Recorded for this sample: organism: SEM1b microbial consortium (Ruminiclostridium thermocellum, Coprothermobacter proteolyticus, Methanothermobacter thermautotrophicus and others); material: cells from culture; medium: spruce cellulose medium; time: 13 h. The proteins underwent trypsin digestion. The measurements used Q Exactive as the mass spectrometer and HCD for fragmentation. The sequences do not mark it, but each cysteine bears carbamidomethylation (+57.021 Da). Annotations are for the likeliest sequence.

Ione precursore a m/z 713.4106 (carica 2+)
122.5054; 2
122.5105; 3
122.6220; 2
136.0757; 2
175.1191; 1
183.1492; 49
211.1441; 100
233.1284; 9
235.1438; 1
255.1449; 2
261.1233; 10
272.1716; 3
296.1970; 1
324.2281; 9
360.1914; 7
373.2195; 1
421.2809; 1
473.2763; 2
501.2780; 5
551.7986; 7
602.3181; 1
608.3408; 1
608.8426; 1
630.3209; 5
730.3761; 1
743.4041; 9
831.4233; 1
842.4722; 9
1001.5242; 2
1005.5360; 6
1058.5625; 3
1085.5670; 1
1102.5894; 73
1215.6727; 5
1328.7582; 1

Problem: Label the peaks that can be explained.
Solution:
y1: 175.1191
y2: 272.1716
y3: 373.2195
y4: 501.2780
y5: 630.3209
y6: 743.4041
y7: 842.4722
y8: 1005.5360
y9: 1102.5894
y9²⁺: 551.7986
y10: 1215.6727
y10²⁺: 608.3408
y11: 1328.7582
b2: 211.1441
b3: 324.2281
b4: 421.2809
y2-NH3: 255.1449
y9-NH3: 1085.5670
a2: 183.1492
internal PY-CO: 233.1284
internal PY: 261.1233
internal PYV: 360.1914
internal IPYV: 473.2763
internal PYVIE: 602.3181
internal PYVIEQ: 730.3761
Imm-Y: 136.0757
y10²⁺ isotope: 608.8426

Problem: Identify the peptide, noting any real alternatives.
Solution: PLIPYVIEQTPR
Probability correct: 0.99

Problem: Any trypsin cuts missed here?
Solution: There are none.